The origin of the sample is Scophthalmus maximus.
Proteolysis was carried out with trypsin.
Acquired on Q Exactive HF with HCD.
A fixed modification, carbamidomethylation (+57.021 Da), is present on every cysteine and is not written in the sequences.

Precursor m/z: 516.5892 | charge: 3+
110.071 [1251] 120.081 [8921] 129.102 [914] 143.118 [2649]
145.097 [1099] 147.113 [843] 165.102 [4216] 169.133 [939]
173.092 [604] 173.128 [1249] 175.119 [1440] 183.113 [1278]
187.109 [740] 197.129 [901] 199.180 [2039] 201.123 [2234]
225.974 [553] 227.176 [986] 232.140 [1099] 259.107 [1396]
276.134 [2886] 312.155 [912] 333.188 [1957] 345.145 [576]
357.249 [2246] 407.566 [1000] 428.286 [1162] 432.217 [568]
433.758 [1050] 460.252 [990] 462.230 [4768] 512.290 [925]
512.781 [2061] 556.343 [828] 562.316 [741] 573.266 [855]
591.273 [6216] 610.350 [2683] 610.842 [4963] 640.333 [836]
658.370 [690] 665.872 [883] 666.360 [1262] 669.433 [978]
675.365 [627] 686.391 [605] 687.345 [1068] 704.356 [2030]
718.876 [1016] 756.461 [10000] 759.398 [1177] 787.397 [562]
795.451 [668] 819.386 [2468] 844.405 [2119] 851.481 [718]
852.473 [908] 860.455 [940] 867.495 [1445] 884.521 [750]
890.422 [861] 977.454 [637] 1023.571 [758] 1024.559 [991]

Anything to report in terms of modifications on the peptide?
No.

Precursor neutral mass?
Taking the proton mass 1.00728 off the m/z and then multiplying by 3 gives 1546.746 Da.

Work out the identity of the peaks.
y5 = 591.27, y4 = 462.23, y7 = 819.39, b9 = 844.41, a2 = 199.18, y6 = 704.36, y3 = 333.19, y1 = 175.12, y2 = 232.14, b2 = 227.18, y8 = 890.42, y5-H2O = 573.27, b7-H2O = 640.33, y9 = 977.45

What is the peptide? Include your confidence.
ILGADTSADLEETGR
Assignment confidence: 0.99
Close rivals: n/a
Likely co-fragmented peptide: FQSLQAPLK (2+, m/z 516.30): y1 = 147.11, b2 = 276.13, y3 = 357.25, y4 = 428.29, y5 = 556.34, y6 = 669.43, y7 = 756.46, y8 = 884.52